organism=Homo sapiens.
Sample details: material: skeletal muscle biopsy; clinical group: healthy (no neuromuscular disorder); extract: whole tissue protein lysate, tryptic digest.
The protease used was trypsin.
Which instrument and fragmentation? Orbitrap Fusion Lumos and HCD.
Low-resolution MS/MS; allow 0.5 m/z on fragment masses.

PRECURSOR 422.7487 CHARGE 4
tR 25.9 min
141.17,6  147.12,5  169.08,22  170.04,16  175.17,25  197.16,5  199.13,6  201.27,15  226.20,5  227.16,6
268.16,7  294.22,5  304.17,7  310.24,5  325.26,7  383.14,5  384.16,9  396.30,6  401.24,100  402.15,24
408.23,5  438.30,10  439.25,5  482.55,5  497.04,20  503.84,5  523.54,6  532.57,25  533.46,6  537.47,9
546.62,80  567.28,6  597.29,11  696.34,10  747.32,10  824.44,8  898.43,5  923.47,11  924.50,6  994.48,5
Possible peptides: {"KPVLEEKPAVPVPER": 0.99}
Modified residues: none | Molecular formula: C77H130N20O22 | Theoretical neutral mass: 1686.9669 Da | Error: -0.7 ppm | Explained intensity: 66% | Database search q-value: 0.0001 | Protein: Titin (TTN, Q8WZ42) | Residues: 11708-11722 | Precursor neutral mass: 1686.966 Da | Order not fixed by the main ion series: K1-P2, E6-K7, P8-V10, P11-V12
Interpreted peaks:
401.24,y3
546.62,b10++
175.17,y1
402.15,y3 isotope
497.04,y9++ or b9++
201.27,y3++
597.29,y5
438.30,b4
696.34,b6 or y6
384.16,y3-NH3 or y7++
537.47,b10-H2O++
824.44,b7
325.26,b3
304.17,y2
567.28,b5
226.20,b2
383.14,y3-H2O